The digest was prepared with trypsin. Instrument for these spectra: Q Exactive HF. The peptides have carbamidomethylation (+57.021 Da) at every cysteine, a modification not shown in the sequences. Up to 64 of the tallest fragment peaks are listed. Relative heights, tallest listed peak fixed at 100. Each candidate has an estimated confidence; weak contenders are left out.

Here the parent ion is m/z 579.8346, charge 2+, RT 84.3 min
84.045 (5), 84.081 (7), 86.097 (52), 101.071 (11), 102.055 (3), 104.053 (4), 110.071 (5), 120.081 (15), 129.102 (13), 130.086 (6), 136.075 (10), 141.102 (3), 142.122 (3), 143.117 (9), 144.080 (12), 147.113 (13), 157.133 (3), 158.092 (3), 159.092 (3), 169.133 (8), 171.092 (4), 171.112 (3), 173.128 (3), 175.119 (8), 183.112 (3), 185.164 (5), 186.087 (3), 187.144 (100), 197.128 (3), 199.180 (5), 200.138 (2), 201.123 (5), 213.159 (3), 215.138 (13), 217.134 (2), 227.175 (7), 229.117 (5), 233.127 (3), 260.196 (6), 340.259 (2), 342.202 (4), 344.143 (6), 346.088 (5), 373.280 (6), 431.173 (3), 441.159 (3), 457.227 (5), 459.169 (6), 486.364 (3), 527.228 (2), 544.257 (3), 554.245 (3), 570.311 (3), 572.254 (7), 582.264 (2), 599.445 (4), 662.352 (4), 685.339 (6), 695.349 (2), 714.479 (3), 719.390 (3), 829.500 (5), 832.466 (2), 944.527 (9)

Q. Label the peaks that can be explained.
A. y1 +K at 147.113, y2 +L at 260.196, y3 +I at 373.280, y6 +VLE at 714.479, y7 +D at 829.500, b2 +TV at 201.123, b5 +EDV at 544.257, y1-H2O at 129.102, y1-NH3 at 130.086, b2-H2O at 183.112, a2 at 173.128, int VLE at 342.202, int VED at 344.143, int EDVL at 457.227, imm E-H2O at 84.045, imm K-NH3 at 84.081, imm L/I at 86.097, imm E at 102.055

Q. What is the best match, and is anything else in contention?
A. TVEDVLEILK
Probability: 0.99

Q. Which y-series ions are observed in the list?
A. y1, y2, y3, y6 and y7.

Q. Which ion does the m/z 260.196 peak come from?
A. You are looking at y2 at m/z 260.196, which corresponds to the last 2 residues (LK), charge 1+.

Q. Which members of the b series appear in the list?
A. b2 and b5.

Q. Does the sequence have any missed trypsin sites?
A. No site was missed.